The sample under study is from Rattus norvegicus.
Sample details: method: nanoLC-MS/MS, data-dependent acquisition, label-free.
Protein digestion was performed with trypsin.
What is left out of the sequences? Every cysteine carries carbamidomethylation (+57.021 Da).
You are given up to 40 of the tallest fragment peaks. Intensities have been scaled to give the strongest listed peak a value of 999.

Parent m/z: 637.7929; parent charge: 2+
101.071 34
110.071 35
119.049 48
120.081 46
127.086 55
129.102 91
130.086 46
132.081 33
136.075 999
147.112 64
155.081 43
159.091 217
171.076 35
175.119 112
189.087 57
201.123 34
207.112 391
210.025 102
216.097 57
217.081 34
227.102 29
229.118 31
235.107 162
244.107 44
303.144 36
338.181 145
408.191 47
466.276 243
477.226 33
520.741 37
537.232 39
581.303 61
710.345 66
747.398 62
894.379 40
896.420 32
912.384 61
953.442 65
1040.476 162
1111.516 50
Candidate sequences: {"YASGWEDYRK": "99%"}
Precursor mass error: -1.2 ppm
Intensity explained: 71%
Bonds covered: 8 of 9
Protein: Cd300 molecule-like family member E (Cd300le, F1M9Z5)
Location: 42-51
Protein's organism: Rattus norvegicus
Residues whose order the peaks leave open: Y8-R9
Peak assignments:
| m/z | ion |
|---|---|
| 147.11 | y(1) |
| 466.28 | y(3) |
| 581.30 | y(4) |
| 710.35 | y(5) |
| 896.42 | y(6) |
| 953.44 | y(7) |
| 477.23 | y(7)^2 |
| 1040.48 | y(8) |
| 520.74 | y(8)^2 |
| 1111.52 | y(9) |
| 235.11 | b(2) |
| 129.10 | y(1)-H2O |
| 130.09 | y(1)-NH3 |
| 207.11 | a(2) |
| 216.10 | int ASG |
| 244.11 | int GW |
| 136.08 | imm(Y) |
| 159.09 | imm(W) |